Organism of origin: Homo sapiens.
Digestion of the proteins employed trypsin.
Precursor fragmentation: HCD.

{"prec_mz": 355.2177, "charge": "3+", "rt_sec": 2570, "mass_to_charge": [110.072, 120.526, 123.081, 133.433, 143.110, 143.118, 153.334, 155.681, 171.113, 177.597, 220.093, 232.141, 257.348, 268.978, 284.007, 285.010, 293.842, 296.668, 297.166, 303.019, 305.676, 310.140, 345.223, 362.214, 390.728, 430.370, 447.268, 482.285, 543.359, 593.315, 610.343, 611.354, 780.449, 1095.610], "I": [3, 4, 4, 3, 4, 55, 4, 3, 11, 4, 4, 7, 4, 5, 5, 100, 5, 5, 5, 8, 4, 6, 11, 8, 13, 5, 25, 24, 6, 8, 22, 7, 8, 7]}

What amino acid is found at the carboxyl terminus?
Arginine (R)

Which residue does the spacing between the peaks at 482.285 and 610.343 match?
A residue mass of 128.059, that of glutamine (Q), matches the observed gap of 128.058.

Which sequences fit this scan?
GLLGLQHLGR
Reliability: 99%

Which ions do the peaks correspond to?
232.14 y(2)+, 345.22 y(3)+, 482.29 y(4)+, 610.34 y(5)+, 305.68 y(5)++, 362.21 y(6)++, 780.45 y(7)+, 390.73 y(7)++, 447.27 y(8)++, 171.11 b(2)+, 593.32 y(5)-NH3+, 297.17 y(5)-NH3++, 143.12 a(2)+, 110.07 imm(H)

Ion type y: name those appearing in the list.
y2, y3, y4, y5, y6, y7 and y8.